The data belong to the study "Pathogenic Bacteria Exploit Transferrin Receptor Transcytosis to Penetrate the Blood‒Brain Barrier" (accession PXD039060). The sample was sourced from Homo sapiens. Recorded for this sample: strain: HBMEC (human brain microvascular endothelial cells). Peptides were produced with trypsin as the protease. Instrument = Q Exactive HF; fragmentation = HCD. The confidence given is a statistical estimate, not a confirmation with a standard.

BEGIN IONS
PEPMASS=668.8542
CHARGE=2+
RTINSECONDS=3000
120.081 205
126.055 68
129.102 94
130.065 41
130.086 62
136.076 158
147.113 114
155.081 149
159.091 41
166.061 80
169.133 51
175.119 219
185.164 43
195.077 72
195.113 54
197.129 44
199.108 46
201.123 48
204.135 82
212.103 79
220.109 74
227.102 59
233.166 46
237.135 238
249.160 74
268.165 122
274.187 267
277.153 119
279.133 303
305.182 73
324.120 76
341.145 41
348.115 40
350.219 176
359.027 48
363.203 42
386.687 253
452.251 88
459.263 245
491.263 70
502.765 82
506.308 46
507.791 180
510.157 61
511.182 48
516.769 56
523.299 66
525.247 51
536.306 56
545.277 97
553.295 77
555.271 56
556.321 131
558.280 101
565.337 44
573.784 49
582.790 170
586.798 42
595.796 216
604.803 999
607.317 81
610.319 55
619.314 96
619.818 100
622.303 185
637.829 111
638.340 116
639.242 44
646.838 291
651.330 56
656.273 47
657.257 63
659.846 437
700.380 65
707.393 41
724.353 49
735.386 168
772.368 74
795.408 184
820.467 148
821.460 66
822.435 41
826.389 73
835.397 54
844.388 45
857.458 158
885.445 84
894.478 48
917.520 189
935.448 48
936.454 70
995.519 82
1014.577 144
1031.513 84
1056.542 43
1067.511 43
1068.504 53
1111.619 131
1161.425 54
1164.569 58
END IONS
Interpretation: VHLVGIDIFTGK plus a calcium ion in place of two protons (+37.947 Da), site not determined
Estimated probability: 90%
Neutral mass: 1335.694 Da
Fragment assignments:
120.08 → imm F
129.10 → y1-H2O
130.09 → y1-NH3
147.11 → y1
204.14 → y2
237.14 → b2
305.18 → y3
350.22 → b3
386.69 → b7²⁺
452.25 → y4
506.31 → b5
516.77 → b9²⁺
558.28 → b10-H2O²⁺
565.34 → y5
586.80 → b11-H2O²⁺
595.80 → b11²⁺
619.31 → y11²⁺
619.82 → y11²⁺ iso1
659.85 → precursor-H2O²⁺
772.37 → b7
857.46 → a8
885.45 → b8